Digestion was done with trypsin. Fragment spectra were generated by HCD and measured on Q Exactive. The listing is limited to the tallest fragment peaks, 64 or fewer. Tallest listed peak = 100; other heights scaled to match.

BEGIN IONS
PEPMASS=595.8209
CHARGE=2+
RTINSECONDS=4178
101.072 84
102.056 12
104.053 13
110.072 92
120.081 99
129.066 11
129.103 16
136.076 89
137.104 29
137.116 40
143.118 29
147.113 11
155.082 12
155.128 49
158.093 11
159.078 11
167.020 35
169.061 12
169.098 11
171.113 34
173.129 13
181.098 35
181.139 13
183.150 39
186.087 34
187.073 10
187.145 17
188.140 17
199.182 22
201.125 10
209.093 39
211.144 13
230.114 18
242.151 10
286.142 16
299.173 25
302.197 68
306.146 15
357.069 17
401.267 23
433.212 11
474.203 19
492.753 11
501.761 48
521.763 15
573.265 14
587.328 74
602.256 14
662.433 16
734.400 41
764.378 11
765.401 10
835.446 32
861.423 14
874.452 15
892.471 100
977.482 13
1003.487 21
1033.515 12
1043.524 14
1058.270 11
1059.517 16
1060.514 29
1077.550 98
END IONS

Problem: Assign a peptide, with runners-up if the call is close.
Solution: IGQGTFGEVFK[Label:13C(6)15N(2)]
Certainty: almost certain, 99%
Competing matches: none in contention

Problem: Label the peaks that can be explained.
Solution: 101.072 is imm. Q; 102.056 is imm. E; 120.081 is imm. F; 137.116 is y1-18; 143.118 is a2; 155.128 is y1; 158.093 is int(GQ-28); 159.078 is int(GT); 169.061 is int(GE-18); 171.113 is b2; 186.087 is int(GQ); 187.073 is int(GE); 286.142 is int(GEV); 299.173 is b3; 302.197 is y2; 306.146 is int(GTF); 401.267 is y3; 433.212 is int(FGEV); 501.761 is y9-18(2+); 587.328 is y5; 734.400 is y6; 835.446 is y7; 874.452 is y8-18; 892.471 is y8; 1060.514 is y10-17; 1077.550 is y10

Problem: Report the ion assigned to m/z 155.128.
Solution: The peak at m/z 155.128 is assigned to y1, which represents the last residue (K), charge 1+.

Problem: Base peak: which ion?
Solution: m/z 892.471: y8, the last 8 residues (GTFGEVFK), charge 1+.